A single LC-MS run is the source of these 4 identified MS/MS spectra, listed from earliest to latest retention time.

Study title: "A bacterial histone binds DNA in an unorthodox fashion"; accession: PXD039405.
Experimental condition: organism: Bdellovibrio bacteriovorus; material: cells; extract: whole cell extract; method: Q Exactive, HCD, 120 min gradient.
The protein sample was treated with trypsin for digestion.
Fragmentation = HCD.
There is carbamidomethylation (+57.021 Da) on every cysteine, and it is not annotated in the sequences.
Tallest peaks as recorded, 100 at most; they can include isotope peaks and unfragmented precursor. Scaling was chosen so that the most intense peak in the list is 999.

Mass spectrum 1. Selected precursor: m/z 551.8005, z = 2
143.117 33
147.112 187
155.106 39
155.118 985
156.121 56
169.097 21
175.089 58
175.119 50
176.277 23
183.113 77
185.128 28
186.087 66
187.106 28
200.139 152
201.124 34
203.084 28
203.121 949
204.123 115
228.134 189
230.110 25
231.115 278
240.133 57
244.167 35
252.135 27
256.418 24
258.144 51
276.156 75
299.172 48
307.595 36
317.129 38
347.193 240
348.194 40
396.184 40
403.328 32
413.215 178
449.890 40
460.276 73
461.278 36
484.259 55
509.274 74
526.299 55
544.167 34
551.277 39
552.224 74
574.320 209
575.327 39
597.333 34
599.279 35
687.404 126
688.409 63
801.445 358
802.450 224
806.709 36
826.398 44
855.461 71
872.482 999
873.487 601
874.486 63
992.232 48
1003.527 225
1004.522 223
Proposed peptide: VMANLNIAEK
Confidence: 0.99
Fragment ions:
147.112 → y1
276.156 → y2
347.193 → y3
460.276 → y4
574.320 → y5
687.404 → y6
801.445 → y7
872.482 → y8
1003.527 → y9
231.115 → b2
258.144 → y2-18
855.461 → y8-17
203.121 → a2
175.089 → internal MA-28
185.128 → internal IA
186.087 → internal AN
200.139 → internal NL-28
203.084 → internal MA
228.134 → internal NL
299.172 → internal ANL
317.129 → internal MAN
413.215 → internal ANLN
204.123 → a2 13C
348.194 → y3 13C
461.278 → y4 13C
575.327 → y5 13C
688.409 → y6 13C
802.450 → y7 13C
873.487 → y8 13C
874.486 → y8 13C2
1004.522 → y9 13C

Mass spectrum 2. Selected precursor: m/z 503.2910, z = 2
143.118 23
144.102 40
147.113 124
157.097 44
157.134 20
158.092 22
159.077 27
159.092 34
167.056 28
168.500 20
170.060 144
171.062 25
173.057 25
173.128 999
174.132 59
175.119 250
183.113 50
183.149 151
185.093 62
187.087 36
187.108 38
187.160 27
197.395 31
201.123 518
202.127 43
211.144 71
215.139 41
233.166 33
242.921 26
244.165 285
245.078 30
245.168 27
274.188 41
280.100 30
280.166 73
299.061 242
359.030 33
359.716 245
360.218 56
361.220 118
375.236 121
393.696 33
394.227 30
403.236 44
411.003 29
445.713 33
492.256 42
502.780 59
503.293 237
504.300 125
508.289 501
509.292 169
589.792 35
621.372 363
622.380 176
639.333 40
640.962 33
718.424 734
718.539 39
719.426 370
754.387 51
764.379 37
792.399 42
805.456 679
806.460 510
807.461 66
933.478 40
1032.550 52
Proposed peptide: SLSPLFSVR
Confidence: 0.99
Fragment ions:
175.119 → y1
274.188 → y2
361.220 → y3
508.289 → y4
621.372 → y5
718.424 → y6
359.716 → y6(2+)
805.456 → y7
403.236 → y7(2+)
201.123 → b2
158.092 → y1-17
394.227 → y7-18(2+)
183.113 → b2-18
173.128 → a2
503.293 → precursor(2+)
157.097 → internal SP-28
183.149 → internal PL-28
185.093 → internal SP
187.108 → internal SV
211.144 → internal PL
174.132 → a2 13C
202.127 → b2 13C
360.218 → y6(2+) 13C
509.292 → y4 13C
622.380 → y5 13C
719.426 → y6 13C
806.460 → y7 13C
807.461 → y7 13C2

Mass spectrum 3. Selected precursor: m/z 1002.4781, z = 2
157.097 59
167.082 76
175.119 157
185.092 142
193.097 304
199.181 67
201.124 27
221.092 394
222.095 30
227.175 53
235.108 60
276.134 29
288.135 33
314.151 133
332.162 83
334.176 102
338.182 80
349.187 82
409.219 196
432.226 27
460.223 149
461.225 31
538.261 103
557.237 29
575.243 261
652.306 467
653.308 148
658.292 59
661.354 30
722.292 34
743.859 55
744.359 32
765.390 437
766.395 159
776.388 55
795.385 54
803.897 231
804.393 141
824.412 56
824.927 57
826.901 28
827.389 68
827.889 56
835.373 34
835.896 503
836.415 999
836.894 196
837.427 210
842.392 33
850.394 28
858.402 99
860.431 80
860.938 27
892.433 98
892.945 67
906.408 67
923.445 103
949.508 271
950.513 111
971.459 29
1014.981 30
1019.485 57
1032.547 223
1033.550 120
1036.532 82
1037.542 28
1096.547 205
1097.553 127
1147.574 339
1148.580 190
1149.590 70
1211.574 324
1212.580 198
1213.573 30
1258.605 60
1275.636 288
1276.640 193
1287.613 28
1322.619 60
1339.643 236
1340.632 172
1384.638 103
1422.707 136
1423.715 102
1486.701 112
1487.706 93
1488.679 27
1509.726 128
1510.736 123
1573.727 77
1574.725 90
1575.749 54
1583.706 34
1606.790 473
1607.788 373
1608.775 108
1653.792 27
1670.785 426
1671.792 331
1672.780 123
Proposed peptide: GYLPSFQDM(+15.99)LAINEAYR
Confidence: 0.99
Fragment ions:
175.119 → y1
338.182 → y2
409.219 → y3
538.261 → y4
652.306 → y5
765.390 → y6
949.508 → y8
1096.547 → y9
1211.574 → y10
1339.643 → y11
1486.701 → y12
743.859 → y12(2+)
1573.727 → y13
1670.785 → y14
835.896 → y14(2+)
892.433 → y15(2+)
221.092 → b2
334.176 → b3
1032.547 → y9-64
1147.574 → y10-64
1275.636 → y11-64
1422.707 → y12-64
1509.726 → y13-64
1606.790 → y14-64
803.897 → y14-64(2+)
827.389 → y14-17(2+)
193.097 → a2
157.097 → internal PS-28
167.082 → internal PS-18
185.092 → internal PS
235.108 → internal SF
276.134 → internal FQ
314.151 → internal PSF-18
332.162 → internal PSF
460.223 → internal PSFQ
575.243 → internal PSFQD
222.095 → b2 13C
461.225 → internal PSFQ 13C
653.308 → y5 13C
744.359 → y12(2+) 13C
766.395 → y6 13C
804.393 → y14-64(2+) 13C
827.889 → y14-17(2+) 13C
950.513 → y8 13C
1033.550 → y9-64 13C
1097.553 → y9 13C
1148.580 → y10-64 13C
1149.590 → y10-64 13C2
1212.580 → y10 13C
1213.573 → y10 13C2
1276.640 → y11-64 13C
1423.715 → y12-64 13C
1487.706 → y12 13C
1510.736 → y13-64 13C
1574.725 → y13 13C
1607.788 → y14-64 13C
1671.792 → y14 13C

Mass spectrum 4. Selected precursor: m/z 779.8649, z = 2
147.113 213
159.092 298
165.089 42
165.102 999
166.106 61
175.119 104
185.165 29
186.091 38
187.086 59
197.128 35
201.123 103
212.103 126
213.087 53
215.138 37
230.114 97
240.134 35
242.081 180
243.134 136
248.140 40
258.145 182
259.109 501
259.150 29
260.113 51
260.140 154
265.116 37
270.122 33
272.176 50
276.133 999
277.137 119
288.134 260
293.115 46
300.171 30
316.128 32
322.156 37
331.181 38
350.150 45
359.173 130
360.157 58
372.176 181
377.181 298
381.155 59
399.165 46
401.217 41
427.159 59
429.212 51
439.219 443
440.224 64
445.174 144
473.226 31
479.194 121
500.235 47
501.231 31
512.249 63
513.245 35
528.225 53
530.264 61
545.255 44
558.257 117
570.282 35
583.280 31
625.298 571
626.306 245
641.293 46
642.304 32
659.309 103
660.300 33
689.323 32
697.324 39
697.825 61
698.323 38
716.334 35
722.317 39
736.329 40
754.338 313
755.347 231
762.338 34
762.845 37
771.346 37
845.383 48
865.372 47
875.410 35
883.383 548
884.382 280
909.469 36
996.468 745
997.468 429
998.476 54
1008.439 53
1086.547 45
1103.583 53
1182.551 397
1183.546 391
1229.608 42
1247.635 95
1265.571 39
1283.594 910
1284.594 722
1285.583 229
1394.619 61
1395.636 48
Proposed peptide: FQTWLEEWYEK
Confidence: 0.99
Fragment ions:
147.113 → y1
439.219 → y3
625.298 → y4
754.338 → y5
883.383 → y6
996.468 → y7
1182.551 → y8
276.133 → b2
377.181 → b3
258.145 → y2-18
736.329 → y5-18
865.372 → y6-18
697.324 → y10-18(2+)
697.825 → y10-17(2+)
259.109 → b2-17
359.173 → b3-18
360.157 → b3-17
545.255 → b4-18
1265.571 → b9-18
1394.619 → b10-18
248.140 → a2
771.346 → precursor-17(2+)
212.103 → internal QT-18
215.138 → internal LE-28
230.114 → internal QT
243.134 → internal LE
260.140 → internal TW-28
265.116 → internal YE-28
270.122 → internal TW-18
272.176 → internal WL-28
288.134 → internal TW
293.115 → internal YE
300.171 → internal WL
316.128 → internal EW
322.156 → internal WY-28
350.150 → internal WY
372.176 → internal LEE
401.217 → internal TWL
427.159 → internal EEW-18
429.212 → internal WLE
445.174 → internal EEW
479.194 → internal EWY
530.264 → internal TWLE
558.257 → internal WLEE
159.092 → imm. W
259.150 → y2-18 13C
260.113 → b2-17 13C
277.137 → b2 13C
440.224 → y3 13C
626.306 → y4 13C
698.323 → y10-17(2+) 13C
755.347 → y5 13C
884.382 → y6 13C
997.468 → y7 13C
998.476 → y7 13C2
1183.546 → y8 13C